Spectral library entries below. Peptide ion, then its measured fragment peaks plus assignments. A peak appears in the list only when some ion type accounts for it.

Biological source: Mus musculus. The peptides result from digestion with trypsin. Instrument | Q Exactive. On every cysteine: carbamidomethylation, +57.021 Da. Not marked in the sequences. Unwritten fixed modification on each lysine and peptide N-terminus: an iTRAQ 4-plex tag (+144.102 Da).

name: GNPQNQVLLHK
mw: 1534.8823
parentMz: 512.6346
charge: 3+
mz: [101.071,110.071,145.108,214.641,291.215,316.174,428.274,541.287,541.358,654.442,655.328,766.358,783.387]
h: [54,427,373,127,999,243,423,199,168,157,138,46,194]
ann: ["Q immonium","H immonium","tag ion","y2^2+","y1","b2","y2","b4","y3","y4","b5","b6-NH3","b6"]
Posterior probability: 99%